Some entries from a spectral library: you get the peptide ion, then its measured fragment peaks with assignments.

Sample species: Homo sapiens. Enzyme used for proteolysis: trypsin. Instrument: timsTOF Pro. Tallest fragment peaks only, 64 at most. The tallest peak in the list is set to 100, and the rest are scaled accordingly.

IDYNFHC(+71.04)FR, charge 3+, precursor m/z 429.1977
peak 251.103 / 21 = int DY-CO
peak 252.110 / 9
peak 256.113 / 5
peak 279.097 / 8 = int DY
peak 283.626 / 7
peak 288.614 / 8
peak 290.170 / 6
peak 294.126 / 11
peak 297.166 / 6
peak 300.800 / 6
peak 305.161 / 8 = y2-NH3
peak 319.202 / 5
peak 322.188 / 21 = y2
peak 345.223 / 7
peak 365.150 / 7
peak 378.657 / 12
peak 380.056 / 7
peak 388.499 / 9
peak 399.676 / 7
peak 402.215 / 8
peak 409.185 / 6
peak 414.672 / 5
peak 424.240 / 7
peak 425.199 / 6
peak 442.207 / 5
peak 447.718 / 6
peak 462.176 / 7
peak 466.222 / 6
peak 474.270 / 14
peak 493.103 / 6
peak 496.234 / 54 = y3
peak 498.235 / 15
peak 511.254 / 6
peak 513.221 / 6
peak 514.329 / 13
peak 517.222 / 7
peak 529.242 / 11 = y7++
peak 529.353 / 6
peak 530.232 / 6
peak 534.721 / 14
peak 557.297 / 7
peak 568.348 / 6
peak 571.358 / 8
peak 578.244 / 9 = y8-NH3++
peak 586.750 / 20 = y8++
peak 587.348 / 27
peak 588.365 / 15
peak 608.262 / 9
peak 608.342 / 16
peak 616.268 / 20 = y4-NH3
peak 632.246 / 7
peak 633.295 / 100 = y4
peak 635.301 / 11
peak 643.280 / 15
peak 644.318 / 6
peak 693.306 / 8
peak 780.363 / 61 = y5
peak 790.344 / 7 = b6
peak 813.427 / 8
peak 851.313 / 6
peak 877.370 / 6 = y6-NH3
peak 894.401 / 50 = y6
peak 904.386 / 6
peak 905.363 / 9
Chance of being right: 0.99

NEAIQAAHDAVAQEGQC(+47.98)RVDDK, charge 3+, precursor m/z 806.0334
peak 216.097 / 14 = a2
peak 262.144 / 27 = y2
peak 298.101 / 16 = b3-NH3
peak 315.130 / 93 = b3
peak 316.677 / 19 = y5++
peak 365.150 / 13
peak 377.165 / 67 = y3
peak 423.198 / 12 = int HDAV
peak 428.215 / 13 = b4
peak 476.235 / 55 = y4
peak 484.710 / 18 = y8++
peak 497.241 / 13
peak 511.242 / 14 = b10++
peak 540.225 / 15 = y9-H2O++
peak 549.227 / 19 = y9++
peak 549.731 / 26
peak 552.764 / 16
peak 556.278 / 14 = b5
peak 561.273 / 29
peak 576.766 / 13
peak 593.255 / 15
peak 596.797 / 18
peak 604.752 / 25 = y10-NH3++
peak 631.257 / 14
peak 631.767 / 13
peak 632.338 / 17 = y5
peak 637.225 / 14
peak 648.780 / 33 = y11++
peak 664.281 / 22
peak 703.288 / 15
peak 707.287 / 16
peak 707.341 / 12
peak 783.329 / 46 = y6
peak 789.380 / 12
peak 795.029 / 13
peak 836.404 / 12
peak 859.868 / 17 = y15++
peak 877.452 / 31
peak 930.448 / 22
peak 931.420 / 19
peak 968.407 / 71 = y8
peak 970.405 / 14
peak 971.424 / 45
peak 986.425 / 27 = y18-NH3++
peak 994.945 / 45 = y18++
peak 1007.960 / 13
peak 1021.465 / 41 = b10
peak 1022.476 / 50 = b10 isotope
peak 1043.474 / 11
peak 1051.474 / 29 = y19++
peak 1051.976 / 47 = y19++ isotope
peak 1078.477 / 19 = y20-NH3++
peak 1080.453 / 12
peak 1087.002 / 100 = y20++
peak 1097.449 / 46 = y9
peak 1120.528 / 47 = b11
peak 1121.542 / 51 = b11 isotope
peak 1123.527 / 23
peak 1153.513 / 15
peak 1157.010 / 14
peak 1158.518 / 11
peak 1191.574 / 45 = b12
peak 1297.538 / 21
peak 1319.626 / 28 = b13
Chance of being right: 0.85

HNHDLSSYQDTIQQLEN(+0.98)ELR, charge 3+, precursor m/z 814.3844
peak 435.205 / 10
peak 437.224 / 11
peak 442.725 / 15 = y7-H2O++
peak 486.266 / 9
peak 506.760 / 14 = y8-H2O++
peak 507.748 / 9
peak 516.256 / 10
peak 528.247 / 9
peak 532.276 / 56 = y4
peak 537.780 / 9
peak 541.737 / 11 = b9++
peak 542.235 / 22
peak 572.306 / 21 = y9++
peak 599.254 / 38 = b10++
peak 599.746 / 33
peak 617.283 / 25 = b5
peak 632.255 / 12
peak 635.760 / 11
peak 640.770 / 32 = b11-H2O++
peak 641.272 / 53
peak 649.773 / 93 = b11++
peak 658.811 / 16
peak 661.313 / 100 = y5
peak 662.308 / 20
peak 662.325 / 27
peak 666.320 / 9
peak 683.311 / 9
peak 683.815 / 14
peak 692.315 / 29
peak 692.835 / 9
peak 697.309 / 35 = b12-H2O++
peak 698.807 / 13
peak 704.314 / 13 = b6
peak 706.318 / 55 = b12++
peak 715.829 / 12
peak 766.383 / 12
peak 767.375 / 9
peak 770.345 / 86 = b13++
peak 771.843 / 13
peak 774.401 / 79 = y6
peak 775.388 / 9
peak 778.490 / 11
peak 791.344 / 16 = b7
peak 808.707 / 10 = precursor-NH3+++
peak 809.388 / 14
peak 810.031 / 11
peak 816.369 / 10
peak 816.661 / 9
peak 825.369 / 10 = b14-H2O++
peak 834.372 / 27 = b14++
peak 834.860 / 10
peak 835.895 / 10
peak 877.421 / 12
peak 886.436 / 16
peak 890.916 / 38 = b15++
peak 891.400 / 10
peak 902.460 / 97 = y7
peak 954.407 / 26 = b8
peak 1013.485 / 11 = y8-NH3
peak 1030.514 / 76 = y8
peak 1143.600 / 9 = y9
peak 1144.598 / 15
peak 1359.677 / 10 = y11
peak 1411.628 / 10 = b12
Chance of being right: 0.90